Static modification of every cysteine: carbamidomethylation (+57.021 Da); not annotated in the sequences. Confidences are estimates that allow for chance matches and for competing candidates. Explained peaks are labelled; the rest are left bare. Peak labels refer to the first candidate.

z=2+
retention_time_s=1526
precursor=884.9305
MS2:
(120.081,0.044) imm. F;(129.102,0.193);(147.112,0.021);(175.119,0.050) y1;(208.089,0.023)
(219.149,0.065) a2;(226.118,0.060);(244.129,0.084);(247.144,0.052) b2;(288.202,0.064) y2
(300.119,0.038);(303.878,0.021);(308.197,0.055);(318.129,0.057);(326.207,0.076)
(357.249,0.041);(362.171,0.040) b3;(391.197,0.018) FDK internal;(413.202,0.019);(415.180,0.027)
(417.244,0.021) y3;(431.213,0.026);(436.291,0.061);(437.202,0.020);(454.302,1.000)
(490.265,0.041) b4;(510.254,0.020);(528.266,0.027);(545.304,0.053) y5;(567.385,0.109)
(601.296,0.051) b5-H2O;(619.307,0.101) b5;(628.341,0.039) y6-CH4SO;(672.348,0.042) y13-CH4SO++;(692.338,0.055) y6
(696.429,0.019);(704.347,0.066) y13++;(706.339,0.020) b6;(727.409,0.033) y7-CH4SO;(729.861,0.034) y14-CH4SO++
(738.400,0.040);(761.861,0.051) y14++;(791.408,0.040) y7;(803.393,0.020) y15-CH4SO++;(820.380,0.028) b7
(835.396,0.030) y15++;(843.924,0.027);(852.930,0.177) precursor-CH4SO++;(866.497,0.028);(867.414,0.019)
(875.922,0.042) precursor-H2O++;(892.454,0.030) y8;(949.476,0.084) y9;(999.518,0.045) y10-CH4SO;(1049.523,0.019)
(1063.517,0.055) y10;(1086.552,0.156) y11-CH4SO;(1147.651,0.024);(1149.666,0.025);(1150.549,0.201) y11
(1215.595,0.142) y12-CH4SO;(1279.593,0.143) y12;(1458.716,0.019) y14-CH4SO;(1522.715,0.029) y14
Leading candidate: VFDKESNGTVM(ox)GAELR (almost certain)
Modifications: oxidation on M11
Share of listed intensity explained: 50%
Bond coverage: 14 of 15
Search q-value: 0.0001
From protein: Myosin light chain 4 (MYL4, P12829)
Location: 141-156
Species: Homo sapiens
Measured neutral mass: 1767.846 Da

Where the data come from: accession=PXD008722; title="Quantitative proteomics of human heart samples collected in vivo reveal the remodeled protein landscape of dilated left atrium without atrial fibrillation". The sample under study is from Homo sapiens. Conditions of this sample: material: right atrium biopsy; clinical group: mitral valve regurgitation; fraction: 10. Proteolysis: trypsin. Mass spectrometer: Q Exactive. Fragmentation method: HCD.